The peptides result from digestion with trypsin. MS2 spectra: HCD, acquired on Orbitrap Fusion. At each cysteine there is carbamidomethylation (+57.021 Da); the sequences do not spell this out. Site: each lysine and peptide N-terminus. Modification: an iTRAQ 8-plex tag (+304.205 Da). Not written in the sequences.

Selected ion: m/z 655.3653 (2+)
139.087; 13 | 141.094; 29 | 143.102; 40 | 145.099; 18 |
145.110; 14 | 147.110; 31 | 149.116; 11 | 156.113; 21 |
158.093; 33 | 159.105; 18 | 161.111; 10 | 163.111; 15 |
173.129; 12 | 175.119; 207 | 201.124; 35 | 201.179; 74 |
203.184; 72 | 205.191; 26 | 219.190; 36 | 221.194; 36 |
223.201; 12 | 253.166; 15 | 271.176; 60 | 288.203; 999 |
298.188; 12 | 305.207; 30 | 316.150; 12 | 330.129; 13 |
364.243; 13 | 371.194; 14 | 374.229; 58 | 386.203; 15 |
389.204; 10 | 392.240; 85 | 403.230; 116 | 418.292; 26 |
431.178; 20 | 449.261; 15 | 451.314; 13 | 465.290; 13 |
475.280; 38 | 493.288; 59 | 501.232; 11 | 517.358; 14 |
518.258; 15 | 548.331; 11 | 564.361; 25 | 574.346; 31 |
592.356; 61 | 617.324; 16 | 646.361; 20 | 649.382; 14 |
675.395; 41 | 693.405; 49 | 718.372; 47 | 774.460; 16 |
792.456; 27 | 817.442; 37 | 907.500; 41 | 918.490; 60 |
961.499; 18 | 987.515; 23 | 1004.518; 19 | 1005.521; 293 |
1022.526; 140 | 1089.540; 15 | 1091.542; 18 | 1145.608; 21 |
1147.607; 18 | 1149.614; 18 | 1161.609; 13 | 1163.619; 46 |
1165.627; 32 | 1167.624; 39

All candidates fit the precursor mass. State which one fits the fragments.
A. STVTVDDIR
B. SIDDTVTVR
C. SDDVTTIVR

A: STVTVDDIR. The matched b and y ions number 14 for A, 3 for B and 3 for C.

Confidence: almost certain
Annotated peaks:
ion	m/z
y2	288.20
y1	175.12
b7	1022.53
y3	403.23
b1	392.24
b3	592.36
y2-17	271.18
y8	918.49
b2	493.29
b4	693.41
y6	718.37
b4-18	675.40
b6	907.50
b2-18	475.28
y7	817.44
int TV	201.12
y1-17	158.09
b3-18	574.35
a3	564.36
int TVDD	431.18
prec-18^2+	646.36
b7-18	1004.52
y5	617.32
b5-18	774.46
y4	518.26
y3-17	386.20
a2	465.29
int VDD	330.13
a1	364.24
int TV-28	173.13
int TVD	316.15
y4-17	501.23